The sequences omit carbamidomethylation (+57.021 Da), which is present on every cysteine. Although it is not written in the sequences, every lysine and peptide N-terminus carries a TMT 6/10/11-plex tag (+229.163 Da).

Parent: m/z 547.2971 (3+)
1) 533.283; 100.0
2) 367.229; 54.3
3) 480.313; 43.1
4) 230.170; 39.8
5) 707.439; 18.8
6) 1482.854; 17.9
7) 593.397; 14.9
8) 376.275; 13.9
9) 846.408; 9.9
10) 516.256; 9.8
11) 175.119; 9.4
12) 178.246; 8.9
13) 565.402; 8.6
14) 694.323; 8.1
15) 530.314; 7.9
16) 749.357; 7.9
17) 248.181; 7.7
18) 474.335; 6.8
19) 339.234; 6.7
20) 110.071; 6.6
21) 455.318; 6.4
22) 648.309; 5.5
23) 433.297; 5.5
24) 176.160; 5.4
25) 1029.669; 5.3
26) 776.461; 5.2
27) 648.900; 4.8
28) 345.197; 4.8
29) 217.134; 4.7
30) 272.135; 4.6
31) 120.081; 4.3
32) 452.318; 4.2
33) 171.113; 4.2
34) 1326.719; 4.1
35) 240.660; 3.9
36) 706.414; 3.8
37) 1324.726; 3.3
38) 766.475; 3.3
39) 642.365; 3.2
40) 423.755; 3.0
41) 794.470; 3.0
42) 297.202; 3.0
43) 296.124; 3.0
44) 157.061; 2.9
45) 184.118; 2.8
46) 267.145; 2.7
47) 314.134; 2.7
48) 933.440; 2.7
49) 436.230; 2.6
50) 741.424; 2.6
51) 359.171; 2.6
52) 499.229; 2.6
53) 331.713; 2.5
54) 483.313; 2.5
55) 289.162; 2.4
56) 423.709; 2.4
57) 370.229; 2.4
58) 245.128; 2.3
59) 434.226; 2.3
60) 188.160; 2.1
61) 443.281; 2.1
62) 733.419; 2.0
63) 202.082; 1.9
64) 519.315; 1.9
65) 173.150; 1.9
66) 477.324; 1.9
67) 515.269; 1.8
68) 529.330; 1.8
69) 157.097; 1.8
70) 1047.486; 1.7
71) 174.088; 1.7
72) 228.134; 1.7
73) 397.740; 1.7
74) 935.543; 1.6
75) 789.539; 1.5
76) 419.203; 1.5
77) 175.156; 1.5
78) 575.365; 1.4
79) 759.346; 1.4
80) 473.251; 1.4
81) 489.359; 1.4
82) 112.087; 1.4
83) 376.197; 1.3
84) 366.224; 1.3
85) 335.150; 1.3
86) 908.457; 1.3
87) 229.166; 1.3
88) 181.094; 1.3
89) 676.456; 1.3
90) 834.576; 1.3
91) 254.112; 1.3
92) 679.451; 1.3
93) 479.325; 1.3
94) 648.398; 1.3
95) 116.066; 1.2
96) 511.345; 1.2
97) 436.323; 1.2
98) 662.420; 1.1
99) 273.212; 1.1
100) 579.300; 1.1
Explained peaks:
ion	m/z
y1	175.119
y2	289.162
y3	436.230
y4	533.283
y4++	267.145
y5	648.309
y6	749.357
y7	846.408
y7++	423.709
y8	933.440
y9	1047.486
b1	367.229
b1++	184.118
b2	480.313
b2++	240.660
b3	593.397
b3++	297.202
b4	707.439
b5	794.470
b5++	397.740
y2-NH3	272.135
y3-NH3	419.203
y4-H2O	515.269
y4-NH3	516.256
b5-H2O	776.461
a1	339.234
a2	452.318
a3	565.402
a5	766.475
internal NS-CO	174.088
internal NS	202.082
internal PF-CO	217.134
internal LN	228.134
internal PF	245.128
internal PTD-H2O	296.124
internal PTD	314.134
internal PFN	359.171
imm. H	110.071
imm. R-NH3	112.087
imm. F	120.081
cleaved tag	230.170
Putative IDs:
  HLLNSPTDPFNR (almost certain, 99%)
Monoisotopic mass: 1638.8681 Da | Error: +0.8 ppm | Share of listed intensity explained: 68% | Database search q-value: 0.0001 | Protein: Ubiquitin conjugation factor E4 B (UBE4B, O95155) | Location: 1261-1272 | Stretches of unproven order: none

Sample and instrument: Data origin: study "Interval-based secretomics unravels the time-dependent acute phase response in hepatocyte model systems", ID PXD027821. Sample origin: Homo sapiens. The sample: material: secretome (cell culture supernatant). Cleaved with trypsin. The spectra were recorded on Q Exactive.